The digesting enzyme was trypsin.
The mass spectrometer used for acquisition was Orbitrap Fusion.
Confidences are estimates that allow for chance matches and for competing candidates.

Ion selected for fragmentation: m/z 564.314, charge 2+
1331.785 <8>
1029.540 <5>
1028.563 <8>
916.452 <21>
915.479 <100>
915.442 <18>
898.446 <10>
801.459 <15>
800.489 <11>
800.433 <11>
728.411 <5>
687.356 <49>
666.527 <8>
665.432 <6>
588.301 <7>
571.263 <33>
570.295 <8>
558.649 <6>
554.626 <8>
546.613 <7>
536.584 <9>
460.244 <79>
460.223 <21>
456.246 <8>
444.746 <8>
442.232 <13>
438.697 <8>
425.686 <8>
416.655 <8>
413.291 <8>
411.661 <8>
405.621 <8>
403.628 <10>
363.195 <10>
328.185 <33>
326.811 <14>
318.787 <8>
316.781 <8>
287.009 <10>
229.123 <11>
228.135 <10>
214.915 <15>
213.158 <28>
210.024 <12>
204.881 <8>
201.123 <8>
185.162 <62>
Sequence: VLDIVQPTDK
Confidence: 99%
PTMs: none; Chemical formula: C50H86N12O17; Calculated monoisotopic mass: 1126.6234 Da; Share of listed intensity explained: 58%; Cleavages seen: 6 of 9; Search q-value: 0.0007; Precursor neutral mass: 1126.613 Da; Residues whose order the peaks leave open: P7-K10
Peaks accounted for: 460.24 -> y4, 588.30 -> y5, 687.36 -> y6, 915.48 -> y8, 1028.56 -> y9, 213.16 -> b2, 328.19 -> b3, 442.23 -> y4-18, 570.30 -> y5-18, 571.26 -> y5-17, 898.45 -> y8-17, 185.16 -> a2, 228.14 -> internal-VQ, 456.25 -> internal-DIVQ